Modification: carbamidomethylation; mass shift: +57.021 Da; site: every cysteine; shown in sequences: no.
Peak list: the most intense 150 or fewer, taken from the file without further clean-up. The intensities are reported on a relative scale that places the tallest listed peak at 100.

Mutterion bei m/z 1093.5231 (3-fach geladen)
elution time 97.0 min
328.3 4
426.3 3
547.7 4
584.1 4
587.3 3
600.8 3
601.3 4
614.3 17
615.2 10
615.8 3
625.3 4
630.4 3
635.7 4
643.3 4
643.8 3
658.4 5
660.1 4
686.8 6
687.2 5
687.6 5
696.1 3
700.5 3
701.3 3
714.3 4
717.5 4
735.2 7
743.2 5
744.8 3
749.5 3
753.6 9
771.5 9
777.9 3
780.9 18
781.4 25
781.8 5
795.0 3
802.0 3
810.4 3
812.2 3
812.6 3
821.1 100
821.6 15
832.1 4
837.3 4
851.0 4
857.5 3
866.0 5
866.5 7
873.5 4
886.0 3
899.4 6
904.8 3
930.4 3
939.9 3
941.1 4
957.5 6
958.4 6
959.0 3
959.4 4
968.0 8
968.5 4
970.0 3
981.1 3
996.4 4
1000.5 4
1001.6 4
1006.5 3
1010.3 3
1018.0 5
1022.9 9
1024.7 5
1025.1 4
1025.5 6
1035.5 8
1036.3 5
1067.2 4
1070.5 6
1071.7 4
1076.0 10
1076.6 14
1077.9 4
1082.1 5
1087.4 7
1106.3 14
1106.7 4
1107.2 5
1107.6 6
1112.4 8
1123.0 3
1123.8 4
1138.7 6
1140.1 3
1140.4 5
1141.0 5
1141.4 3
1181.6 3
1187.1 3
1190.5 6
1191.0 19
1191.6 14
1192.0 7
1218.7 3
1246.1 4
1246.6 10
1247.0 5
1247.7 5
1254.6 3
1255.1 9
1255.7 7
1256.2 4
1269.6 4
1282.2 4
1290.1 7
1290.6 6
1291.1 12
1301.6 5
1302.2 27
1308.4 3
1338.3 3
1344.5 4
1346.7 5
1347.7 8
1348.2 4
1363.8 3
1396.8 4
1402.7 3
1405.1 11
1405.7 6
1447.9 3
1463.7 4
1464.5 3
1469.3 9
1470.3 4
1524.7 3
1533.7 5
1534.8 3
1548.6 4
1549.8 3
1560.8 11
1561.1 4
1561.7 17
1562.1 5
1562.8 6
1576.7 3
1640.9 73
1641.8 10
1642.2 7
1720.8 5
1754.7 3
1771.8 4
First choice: TLQEDLAQTETNGFGSTIGDSRPLANGAMAGR (0.90)
Modifications: none; Formula: C135H220N42O51S; Error: -4.8 ppm; Explained intensity: 9%; Bonds covered: 9 of 31; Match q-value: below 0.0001; Organism: Prymnesium parvum
Fragment matches: 957.5 is y10; 1076.0 is y22^2+; 1191.0 is y24^2+; 587.3 is b5; 700.5 is b6; 771.5 is b7; 899.4 is b8; 1000.5 is b9; 1548.6 is b14; 1302.2 is b25^2+; 1549.8 is b14 13C

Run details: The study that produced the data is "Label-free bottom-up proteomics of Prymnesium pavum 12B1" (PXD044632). This one is from Prymnesium parvum. Experimental condition: strain: 12B1; material: lyophilized cell pellet; extract: tryptic peptides (urea/SDS lysate). Digestion was done with trypsin. Spectra were recorded on Orbitrap Fusion using CID fragmentation. Low-resolution MS/MS; allow 0.5 m/z on fragment masses.